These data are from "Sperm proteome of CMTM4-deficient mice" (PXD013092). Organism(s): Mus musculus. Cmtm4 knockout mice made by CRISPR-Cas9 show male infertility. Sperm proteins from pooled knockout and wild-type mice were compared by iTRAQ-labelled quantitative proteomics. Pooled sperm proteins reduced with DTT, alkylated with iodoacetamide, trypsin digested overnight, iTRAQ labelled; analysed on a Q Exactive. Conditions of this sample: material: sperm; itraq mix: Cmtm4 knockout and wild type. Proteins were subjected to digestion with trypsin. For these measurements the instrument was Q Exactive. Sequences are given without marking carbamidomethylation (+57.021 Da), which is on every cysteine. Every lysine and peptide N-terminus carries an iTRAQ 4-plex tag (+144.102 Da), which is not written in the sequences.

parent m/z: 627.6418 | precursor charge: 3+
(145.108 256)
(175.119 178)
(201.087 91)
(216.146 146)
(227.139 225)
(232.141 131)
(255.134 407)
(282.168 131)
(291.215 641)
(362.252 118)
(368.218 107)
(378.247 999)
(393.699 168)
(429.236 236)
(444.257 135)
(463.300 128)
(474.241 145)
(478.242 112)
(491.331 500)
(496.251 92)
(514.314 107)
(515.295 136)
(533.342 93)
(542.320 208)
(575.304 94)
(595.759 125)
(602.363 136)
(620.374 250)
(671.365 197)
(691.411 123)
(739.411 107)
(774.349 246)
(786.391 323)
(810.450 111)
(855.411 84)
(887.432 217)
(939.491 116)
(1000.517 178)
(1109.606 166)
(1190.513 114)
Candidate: HFLEDSSDDAELSK, probability 0.99
Formula: C75[13C]6H125N19[15N]2O30; Theoretical neutral mass: 1879.9043 Da; Precursor mass error: -0.4 ppm; Explained intensity: 57%; Cleavages seen: 10 of 13; Source protein: Septin-4 (Septin4, P28661); Taxon: Mus musculus; Observed mass: 1879.904 Da; Order not fixed by the main ion series: S6-D9
Peaks accounted for: 145.108 -> tag ion, 201.087 -> internal-AE, 282.168 -> b1, 291.215 -> y1, 378.247 -> y2, 393.699 -> b5²⁺, 429.236 -> b2, 491.331 -> y3, 542.320 -> b3, 595.759 -> b9²⁺, 602.363 -> y4-H2O, 620.374 -> y4, 671.365 -> b4, 691.411 -> y5, 786.391 -> b5, 855.411 -> b6-H2O, 1190.513 -> b9